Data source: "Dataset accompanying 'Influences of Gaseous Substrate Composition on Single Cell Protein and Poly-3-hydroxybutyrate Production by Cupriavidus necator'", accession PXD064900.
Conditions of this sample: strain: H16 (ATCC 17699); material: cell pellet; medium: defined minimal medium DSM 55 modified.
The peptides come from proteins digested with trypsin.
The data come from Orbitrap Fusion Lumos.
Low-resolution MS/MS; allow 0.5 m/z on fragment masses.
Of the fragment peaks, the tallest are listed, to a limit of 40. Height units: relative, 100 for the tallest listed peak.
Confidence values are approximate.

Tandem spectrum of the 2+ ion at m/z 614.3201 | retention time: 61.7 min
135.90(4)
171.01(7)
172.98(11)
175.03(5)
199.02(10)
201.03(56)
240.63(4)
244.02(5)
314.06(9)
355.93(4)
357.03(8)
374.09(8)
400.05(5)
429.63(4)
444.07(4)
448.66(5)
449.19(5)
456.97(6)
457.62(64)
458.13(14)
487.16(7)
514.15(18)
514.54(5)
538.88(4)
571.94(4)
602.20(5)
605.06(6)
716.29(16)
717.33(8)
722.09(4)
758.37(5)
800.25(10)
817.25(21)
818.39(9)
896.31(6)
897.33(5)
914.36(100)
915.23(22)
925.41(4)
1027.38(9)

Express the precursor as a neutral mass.
Computed: 1226.626 Da. Method: (m/z − 1.00728) × 2.

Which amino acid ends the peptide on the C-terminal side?
R (arginine).

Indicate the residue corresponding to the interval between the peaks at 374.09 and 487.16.
That is a gap of 113.07, so it matches leucine or isoleucine (L/I) (residue mass 113.08).

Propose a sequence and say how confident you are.
- AELPTNDIQAR - almost certain, 99%

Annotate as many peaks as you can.
172.98 [a2], 175.03 [y1], 201.03 [b2], 314.06 [b3], 357.03 [y3-NH3], 374.09 [y3], 400.05 [y7-H2O++], 448.66 [y8-H2O++], 457.62 [y8++], 487.16 [y4], 514.15 [y9++], 602.20 [y5], 716.29 [y6], 717.33 [y6 isotope], 800.25 [y7-NH3], 817.25 [y7], 818.39 [y7 isotope], 896.31 [y8-H2O], 914.36 [y8], 915.23 [y8 isotope], 1027.38 [y9]